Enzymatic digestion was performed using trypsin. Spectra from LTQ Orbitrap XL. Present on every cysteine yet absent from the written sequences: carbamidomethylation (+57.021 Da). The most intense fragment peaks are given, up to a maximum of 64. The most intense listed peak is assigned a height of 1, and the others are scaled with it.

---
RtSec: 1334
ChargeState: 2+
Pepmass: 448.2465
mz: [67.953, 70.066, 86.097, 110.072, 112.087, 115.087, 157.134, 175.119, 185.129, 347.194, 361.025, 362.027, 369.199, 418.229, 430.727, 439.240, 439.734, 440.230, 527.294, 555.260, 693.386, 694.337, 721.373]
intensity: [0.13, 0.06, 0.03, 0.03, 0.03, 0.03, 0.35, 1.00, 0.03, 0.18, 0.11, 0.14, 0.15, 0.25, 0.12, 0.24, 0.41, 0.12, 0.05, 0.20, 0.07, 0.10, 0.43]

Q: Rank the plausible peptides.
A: AIRGEGHR
Est. probability: 95%

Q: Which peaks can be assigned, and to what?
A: 86.097 is immonium L/I, 110.072 is immonium H, 112.087 is immonium R-NH3, 157.134 is a2, 175.119 is y1, 185.129 is b2, 369.199 is y3, 439.240 is precursor-H2O++, 439.734 is precursor-NH3++, 527.294 is b5, 555.260 is y5, 694.337 is y6-NH3, 721.373 is b7

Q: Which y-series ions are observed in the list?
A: y1, y3 and y5.